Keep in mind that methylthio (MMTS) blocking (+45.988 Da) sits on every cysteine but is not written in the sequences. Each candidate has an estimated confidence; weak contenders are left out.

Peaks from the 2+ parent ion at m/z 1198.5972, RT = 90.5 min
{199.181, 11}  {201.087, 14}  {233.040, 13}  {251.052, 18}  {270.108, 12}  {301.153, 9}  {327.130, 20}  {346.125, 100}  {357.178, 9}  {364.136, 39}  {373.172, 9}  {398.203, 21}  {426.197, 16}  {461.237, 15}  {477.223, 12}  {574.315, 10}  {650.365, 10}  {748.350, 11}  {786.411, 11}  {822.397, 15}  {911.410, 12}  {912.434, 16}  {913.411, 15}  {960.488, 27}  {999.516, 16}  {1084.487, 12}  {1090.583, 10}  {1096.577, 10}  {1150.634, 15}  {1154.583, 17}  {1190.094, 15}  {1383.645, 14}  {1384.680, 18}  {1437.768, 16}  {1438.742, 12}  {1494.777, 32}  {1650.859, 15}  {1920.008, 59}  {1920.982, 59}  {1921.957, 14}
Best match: CTLIPGDGVGPELVYSVQEVFK - 90%
Intensity explained: 54% | Bond coverage: 7 of 21 | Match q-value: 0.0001 | Source protein: Isocitrate dehydrogenase [NAD] subunit, mitochondrial (LOC103514456, A0A1S3DA33) | Position in protein: 46-67 | Taxon: Diaphorina citri | Order not fixed by the main ion series: C1-T2, P5-D7, G8-V9, P11-V14, Y15-K22
Interpreted peaks: 346.125 b3-H2O, 1920.008 y18, 364.136 b3, 1494.777 y13, 960.488 y18²⁺, 327.130 int. PGDG, 251.052 b2, 426.197 int. PGDGV, 999.516 y8, 1437.768 y12, 1190.094 precursor-NH3²⁺, 1650.859 y15, 233.040 b2-H2O, 270.108 int. PGD, 477.223 b4, 357.178 int. VQE

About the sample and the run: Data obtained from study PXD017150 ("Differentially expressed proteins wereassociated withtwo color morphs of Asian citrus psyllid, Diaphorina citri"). The specimen is from Diaphorina citri. Digest: trypsin. The peptides were measured on Q Exactive.